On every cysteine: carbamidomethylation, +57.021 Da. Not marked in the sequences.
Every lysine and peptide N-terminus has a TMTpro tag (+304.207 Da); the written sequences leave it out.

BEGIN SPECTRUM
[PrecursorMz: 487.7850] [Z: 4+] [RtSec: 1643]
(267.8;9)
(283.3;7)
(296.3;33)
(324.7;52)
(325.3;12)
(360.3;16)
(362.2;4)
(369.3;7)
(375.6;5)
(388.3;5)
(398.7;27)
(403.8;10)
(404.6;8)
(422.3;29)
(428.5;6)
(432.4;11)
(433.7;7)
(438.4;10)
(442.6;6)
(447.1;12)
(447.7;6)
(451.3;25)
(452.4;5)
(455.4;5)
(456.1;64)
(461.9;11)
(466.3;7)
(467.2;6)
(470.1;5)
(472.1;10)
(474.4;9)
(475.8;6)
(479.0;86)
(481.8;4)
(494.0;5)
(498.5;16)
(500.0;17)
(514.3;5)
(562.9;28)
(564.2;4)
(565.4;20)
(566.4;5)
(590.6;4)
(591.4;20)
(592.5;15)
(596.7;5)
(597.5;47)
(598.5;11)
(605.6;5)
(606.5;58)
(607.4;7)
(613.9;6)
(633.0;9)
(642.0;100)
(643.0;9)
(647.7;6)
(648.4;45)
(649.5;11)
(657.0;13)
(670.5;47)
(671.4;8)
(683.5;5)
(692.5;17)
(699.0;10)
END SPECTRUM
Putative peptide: KEEESAGGTK
ID confidence: confident
Molecular formula: C65[13C]21H145N15[15N]6O28
Calculated monoisotopic mass: 1947.1095 Da
Mass error: +0.7 ppm
Bonds covered: 6 of 9
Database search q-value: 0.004
Protein's organism: Homo sapiens
Fragment matches: 451.3 is y1 | 498.5 is b3^2 | 562.9 is b4^2 | 642.0 is b6^2 | 670.5 is b7^2 | 699.0 is b8^2 | 591.4 is y3-H2O | 597.5 is b5-H2O^2 or y9-H2O^2 | 606.5 is y9^2 or b5^2 | 452.4 is y1 M+1

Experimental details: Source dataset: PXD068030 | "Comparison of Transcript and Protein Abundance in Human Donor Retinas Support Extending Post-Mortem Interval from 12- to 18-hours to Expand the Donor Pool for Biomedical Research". Biological source: Homo sapiens. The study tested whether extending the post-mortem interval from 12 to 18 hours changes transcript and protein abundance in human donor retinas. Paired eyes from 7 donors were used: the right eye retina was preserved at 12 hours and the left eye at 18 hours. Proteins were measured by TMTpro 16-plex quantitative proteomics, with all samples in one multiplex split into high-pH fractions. Recorded for this sample: material: retina (macular punch inferior to fovea); mixed in multiplex: post-mortem interval 12 h and 18 h, 7 donors; fraction: high pH fraction 26% acetonitrile. Protease for the digest: trypsin. Tandem mass spectra were obtained on Orbitrap Eclipse by means of CID fragmentation. MS2 resolution: low (0.5 m/z tolerance).